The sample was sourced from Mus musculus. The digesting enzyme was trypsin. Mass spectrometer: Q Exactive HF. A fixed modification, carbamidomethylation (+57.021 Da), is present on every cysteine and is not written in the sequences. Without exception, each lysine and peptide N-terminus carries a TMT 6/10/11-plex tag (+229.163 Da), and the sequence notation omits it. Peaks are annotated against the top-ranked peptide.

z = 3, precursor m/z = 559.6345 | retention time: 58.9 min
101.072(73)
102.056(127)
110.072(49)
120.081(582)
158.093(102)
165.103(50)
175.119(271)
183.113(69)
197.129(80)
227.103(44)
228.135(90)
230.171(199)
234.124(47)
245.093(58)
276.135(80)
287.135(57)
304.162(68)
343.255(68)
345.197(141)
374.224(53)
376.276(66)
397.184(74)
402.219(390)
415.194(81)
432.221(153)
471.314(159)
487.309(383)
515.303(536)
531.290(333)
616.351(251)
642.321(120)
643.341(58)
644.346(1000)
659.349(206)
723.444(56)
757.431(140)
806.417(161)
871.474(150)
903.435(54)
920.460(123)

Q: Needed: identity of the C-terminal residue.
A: It is arginine (R).

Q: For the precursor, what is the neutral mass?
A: Mass (neutral) 1675.882 Da, computed as (m/z − 1.00728) × 3.

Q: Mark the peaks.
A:
175.119,y1
304.162,y2
432.221,y3
531.290,y4
659.349,y5
806.417,y6
920.460,y7
345.197,b1
402.219,b2
515.303,b3
644.346,b4
757.431,b5
871.474,b6
158.093,y1-NH3
287.135,y2-NH3
415.194,y3-NH3
642.321,y5-NH3
903.435,y7-NH3
374.224,a2
487.309,a3
616.351,a4
228.135,int IN
276.135,int FQ
101.072,Imm-Q
102.056,Imm-E
120.081,Imm-F
230.171,whole tag

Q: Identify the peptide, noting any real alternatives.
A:
#1 DGIEINFQVQER, probability 99%

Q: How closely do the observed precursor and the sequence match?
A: m/z (calc) = 559.6317; error = +5.0 ppm.

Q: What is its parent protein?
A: Titin (Ttn, A2ASS6), residues 3188 to 3199.

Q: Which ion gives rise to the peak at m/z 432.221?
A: Assignment for m/z 432.221: y3, i.e. the last 3 residues (QER), charge 1+.

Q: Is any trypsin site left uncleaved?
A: Count: 0.